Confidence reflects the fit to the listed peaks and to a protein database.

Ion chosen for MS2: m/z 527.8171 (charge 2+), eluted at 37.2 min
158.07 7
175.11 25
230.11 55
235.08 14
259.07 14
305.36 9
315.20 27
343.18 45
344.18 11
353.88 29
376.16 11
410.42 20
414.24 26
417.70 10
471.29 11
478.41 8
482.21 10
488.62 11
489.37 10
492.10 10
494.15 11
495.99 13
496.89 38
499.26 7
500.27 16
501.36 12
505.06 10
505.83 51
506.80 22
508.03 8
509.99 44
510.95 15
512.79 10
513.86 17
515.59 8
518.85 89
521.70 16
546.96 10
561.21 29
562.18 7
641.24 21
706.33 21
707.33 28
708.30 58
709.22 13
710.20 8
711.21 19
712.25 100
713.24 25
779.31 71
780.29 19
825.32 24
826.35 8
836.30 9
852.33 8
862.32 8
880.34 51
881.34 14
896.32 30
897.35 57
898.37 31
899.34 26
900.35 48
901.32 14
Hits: {"(+229.16)-IAFFATR": 0.99}
Modified residues: a TMT 6/10/11-plex tag on the N-terminus
Explained intensity: 44%
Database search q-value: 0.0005
Measured neutral mass: 1053.620 Da
Residues the ladder does not order: none
Peak identities: y1-NH3 = 158.07; y1 = 175.11; y2-NH3 = 259.07; a1 = 315.20; b1 = 343.18; b2 = 414.24; y4 = 494.15; parent-H2O 2+ = 518.85; b3 = 561.21; b3 13C = 562.18; y5 = 641.24; b4 = 708.30; b4 13C = 709.22; y6 = 712.25; y6 13C = 713.24; b5 = 779.31; b5 13C = 780.29; a6 = 852.33; b6-H2O = 862.32; b6 = 880.34; b6 13C = 881.34

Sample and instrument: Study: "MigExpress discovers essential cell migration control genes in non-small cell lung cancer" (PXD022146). Material from Homo sapiens was analysed. Sample details: material: cultured cells (cell lysate); medium: RPMI with 10% FBS. The sample was digested using trypsin. These are CID spectra acquired on Orbitrap Fusion Lumos. Low-resolution MS/MS; allow 0.5 m/z on fragment masses.